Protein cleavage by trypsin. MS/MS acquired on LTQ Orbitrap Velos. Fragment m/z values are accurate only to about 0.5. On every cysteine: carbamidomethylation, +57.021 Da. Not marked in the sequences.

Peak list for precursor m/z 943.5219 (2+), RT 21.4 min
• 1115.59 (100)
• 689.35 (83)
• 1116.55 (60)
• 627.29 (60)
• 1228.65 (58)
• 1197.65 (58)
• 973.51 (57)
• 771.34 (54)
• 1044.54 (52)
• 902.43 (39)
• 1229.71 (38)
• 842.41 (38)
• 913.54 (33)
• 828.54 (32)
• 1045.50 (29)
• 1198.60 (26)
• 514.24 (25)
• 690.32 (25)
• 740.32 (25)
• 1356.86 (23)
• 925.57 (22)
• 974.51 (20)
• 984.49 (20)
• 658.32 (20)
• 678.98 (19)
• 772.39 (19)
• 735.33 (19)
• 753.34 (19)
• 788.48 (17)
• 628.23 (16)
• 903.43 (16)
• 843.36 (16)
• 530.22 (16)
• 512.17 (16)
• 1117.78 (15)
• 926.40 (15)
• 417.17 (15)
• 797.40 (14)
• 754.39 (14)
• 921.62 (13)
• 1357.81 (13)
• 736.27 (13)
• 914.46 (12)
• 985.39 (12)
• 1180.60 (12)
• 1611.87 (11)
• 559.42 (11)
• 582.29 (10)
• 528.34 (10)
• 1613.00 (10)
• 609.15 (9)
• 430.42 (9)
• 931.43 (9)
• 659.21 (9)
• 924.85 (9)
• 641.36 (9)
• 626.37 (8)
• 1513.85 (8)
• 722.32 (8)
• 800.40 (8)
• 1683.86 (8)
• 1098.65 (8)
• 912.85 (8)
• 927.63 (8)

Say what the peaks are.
{"y12": 1115.59, "y7": 689.35, "y12 isotope": 1116.55, "y13": 1228.65, "b12": 1197.65, "y10": 973.51, "b7": 771.34, "y11": 1044.54, "y9": 902.43, "y13 isotope": 1229.71, "b8": 842.41, "b9": 913.54, "y11 isotope": 1045.50, "b12 isotope": 1198.60, "y7 isotope": 690.32, "y14": 1356.86, "y10 isotope": 974.51, "b10": 984.49, "b6": 658.32, "y14++": 678.98, "b7 isotope": 772.39, "y15++": 735.33, "b7-H2O": 753.34, "y8": 788.48, "y9 isotope": 903.43, "b8 isotope": 843.36, "b5": 530.22, "b5-H2O": 512.17, "b4": 417.17, "y14 isotope": 1357.81, "b9 isotope": 914.46, "b10 isotope": 985.39, "b12-NH3": 1180.60, "b16": 1611.87, "b16 isotope": 1613.00, "b6 isotope": 659.21, "b6-NH3": 641.36, "b11 or y12-NH3": 1098.65}

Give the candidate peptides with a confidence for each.
* TGEEIKIAAANVPAFVAGK, probability 0.99

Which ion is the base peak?
At m/z 1115.59 the ion is y12, which denotes the last 12 residues (AAANVPAFVAGK), charge 1+.

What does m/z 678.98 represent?
m/z 678.98: y14++, the last 14 residues (KIAAANVPAFVAGK), charge 2+.

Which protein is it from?
DNA-binding protein HU-alpha (hupA, Q9KV83), residues 65 to 83.

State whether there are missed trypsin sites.
Yes, 1: after K6.